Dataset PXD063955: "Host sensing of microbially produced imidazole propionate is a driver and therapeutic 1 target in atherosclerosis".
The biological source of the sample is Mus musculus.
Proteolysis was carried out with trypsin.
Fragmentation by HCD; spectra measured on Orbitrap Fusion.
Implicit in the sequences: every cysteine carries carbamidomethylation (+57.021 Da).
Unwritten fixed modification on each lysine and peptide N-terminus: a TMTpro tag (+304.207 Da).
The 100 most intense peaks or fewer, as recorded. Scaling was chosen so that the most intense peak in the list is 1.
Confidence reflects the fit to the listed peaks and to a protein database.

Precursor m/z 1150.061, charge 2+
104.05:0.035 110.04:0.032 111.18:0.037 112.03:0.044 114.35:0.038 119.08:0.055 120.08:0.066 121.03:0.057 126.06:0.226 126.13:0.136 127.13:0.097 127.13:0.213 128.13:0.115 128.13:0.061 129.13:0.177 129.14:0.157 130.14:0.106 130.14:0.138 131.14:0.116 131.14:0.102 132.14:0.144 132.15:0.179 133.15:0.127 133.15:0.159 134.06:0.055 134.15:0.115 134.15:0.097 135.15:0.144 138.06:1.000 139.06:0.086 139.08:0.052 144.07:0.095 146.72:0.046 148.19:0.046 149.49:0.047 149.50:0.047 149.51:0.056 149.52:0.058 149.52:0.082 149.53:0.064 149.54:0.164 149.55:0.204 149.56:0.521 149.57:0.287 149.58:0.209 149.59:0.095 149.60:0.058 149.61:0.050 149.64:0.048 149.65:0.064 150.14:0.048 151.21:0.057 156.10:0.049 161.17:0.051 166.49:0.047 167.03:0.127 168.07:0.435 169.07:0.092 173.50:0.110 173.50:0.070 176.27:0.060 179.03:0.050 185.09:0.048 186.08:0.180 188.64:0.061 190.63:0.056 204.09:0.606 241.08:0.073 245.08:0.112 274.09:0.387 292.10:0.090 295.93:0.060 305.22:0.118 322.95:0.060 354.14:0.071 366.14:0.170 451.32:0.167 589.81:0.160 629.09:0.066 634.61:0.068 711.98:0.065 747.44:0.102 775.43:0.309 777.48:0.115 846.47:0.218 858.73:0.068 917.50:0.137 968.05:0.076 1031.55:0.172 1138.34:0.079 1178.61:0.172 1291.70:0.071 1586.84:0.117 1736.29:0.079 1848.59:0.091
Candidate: NENLAANFLLQQNFDED 0.90
Mods: only the fixed ones
Chemical formula: C94[13C]7H152N24[15N]2O35
Matched intensity: 32%
Bonds covered: 6 of 16
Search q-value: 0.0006
Protein match: UV excision repair protein RAD23 homolog B (Rad23b, P54728)
Neutral mass: 2298.107 Da
Order not shown by the fragments: N1-L4, L10-D17
Marked peaks: 775.43 (b4), 846.47 (b5), 917.50 (b6), 1031.55 (b7), 1178.61 (b8), 1291.70 (b9), 245.08 (y2-H2O), 747.44 (a4), 120.08 (F immonium), 305.22 (tag ion), 126.13 (tag reporter), 127.13 (tag reporter), 127.13 (tag reporter), 128.13 (tag reporter), 128.13 (tag reporter), 129.13 (tag reporter), 129.14 (tag reporter), 130.14 (tag reporter), 130.14 (tag reporter), 131.14 (tag reporter), 131.14 (tag reporter), 132.14 (tag reporter), 132.15 (tag reporter), 133.15 (tag reporter), 133.15 (tag reporter), 134.15 (tag reporter), 134.15 (tag reporter), 135.15 (tag reporter)